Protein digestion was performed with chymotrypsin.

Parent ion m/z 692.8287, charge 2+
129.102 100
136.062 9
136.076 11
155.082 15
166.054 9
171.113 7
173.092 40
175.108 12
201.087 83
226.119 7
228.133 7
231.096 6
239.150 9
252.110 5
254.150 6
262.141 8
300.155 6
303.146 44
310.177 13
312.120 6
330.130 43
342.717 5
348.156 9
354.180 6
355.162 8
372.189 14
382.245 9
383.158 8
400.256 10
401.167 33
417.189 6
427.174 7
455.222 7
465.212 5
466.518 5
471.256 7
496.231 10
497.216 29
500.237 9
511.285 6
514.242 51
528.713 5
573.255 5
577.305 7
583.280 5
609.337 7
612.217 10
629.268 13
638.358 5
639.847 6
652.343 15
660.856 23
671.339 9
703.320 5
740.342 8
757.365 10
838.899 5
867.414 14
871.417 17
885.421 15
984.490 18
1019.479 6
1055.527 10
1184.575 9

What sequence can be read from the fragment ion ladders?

Precursor at m/z 692.8287 and 2+, hence neutral mass 1383.643 Da.

y ladder, read from the C-terminal end, beginning with water plus a proton (19.018):
y2 303.146: +284.128 = possibly F + H (order not shown)
y3 417.189: +114.043 = N
y4 514.242: +97.053 = P
y5 629.268: +115.026 = D
y6 757.365: +128.097 = K
y7 885.421: +128.056 = Q
y8 984.490: +99.069 = V
y9 1055.527: +71.037 = A
y10 1184.575: +129.048 = E
Delta (MH+ - last y): 200.08 = possibly A + E (order not shown)

b series read N-terminus first; origin at a proton (1.007):
b2 201.087: +200.080 = possibly A + E (order not shown)
b3 330.130: +129.043 = E
b4 401.167: +71.037 = A
b5 500.237: +99.070 = V
b(n) 871.417: +371.180 = residues not identified by this step

That gives <gap 200.080>EAVQKDPN<gap 284.128>; these steps do not settle the rest.

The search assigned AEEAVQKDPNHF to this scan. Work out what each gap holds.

The gap of 200.080 is AE, calculated 200.080.
The gap of 284.128 is HF, calculated 284.127.
Calculated mass 1383.642 Da; observed 1383.643 Da.

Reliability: confident, 99%
Interpreted peaks: internal AV = 171.113, a_2 = 173.092, b_2 = 201.087, internal VQ = 228.133, internal NH = 252.110, internal EAV = 300.155, y_2 = 303.146, b_3-H2O = 312.120, b_3 = 330.130, internal QKD = 372.189, b_4-H2O = 383.158, b_4 = 401.167, y_3 = 417.189, internal KDPN = 455.222, internal VQKD = 471.256, y_4-H2O = 496.231, y_4-NH3 = 497.216, b_5 = 500.237, y_4 = 514.242, y_5 = 629.268, y_6-NH3 = 740.342, y_6 = 757.365, y_7-H2O = 867.414, b_8 = 871.417, y_7 = 885.421, y_8 = 984.490, y_9 = 1055.527, y_10 = 1184.575